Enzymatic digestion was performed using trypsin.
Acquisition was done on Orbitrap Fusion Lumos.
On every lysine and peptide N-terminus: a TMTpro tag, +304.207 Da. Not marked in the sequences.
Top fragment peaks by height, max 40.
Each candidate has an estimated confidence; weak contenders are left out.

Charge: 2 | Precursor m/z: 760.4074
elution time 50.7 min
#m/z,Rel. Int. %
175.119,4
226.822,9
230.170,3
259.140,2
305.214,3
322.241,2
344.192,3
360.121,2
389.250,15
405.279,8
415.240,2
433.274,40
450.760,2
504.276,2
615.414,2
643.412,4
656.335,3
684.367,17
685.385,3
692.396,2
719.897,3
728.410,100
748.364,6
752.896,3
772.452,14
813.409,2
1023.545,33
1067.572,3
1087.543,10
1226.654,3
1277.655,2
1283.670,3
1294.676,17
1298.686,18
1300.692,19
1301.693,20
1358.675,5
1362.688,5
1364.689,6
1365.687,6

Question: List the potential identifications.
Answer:
* QPLEPM[+15.9949]DITR (99%)

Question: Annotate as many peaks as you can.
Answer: y1 (175.12) | y3 (389.25) | y4 (504.28) | y6 (748.36) | y9 (1087.54) | b1 (433.27) | b3 (643.41) | b4 (772.45) | y2-NH3 (259.14) | y6-CH4SO (684.37) | y7-CH4SO (813.41) | y9-CH4SO (1023.55) | b7-CH4SO (1067.57) | a1 (405.28) | a3 (615.41) | precursor-CH4SO++ (728.41) | internal-PM[+15.9949]D (360.12) | whole tag (305.21)

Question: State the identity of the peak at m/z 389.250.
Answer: That peak, m/z 389.250, is y3: the last 3 residues (ITR), charge 1+.

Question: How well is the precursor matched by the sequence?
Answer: Calc. m/z 760.4091, error -2.3 ppm.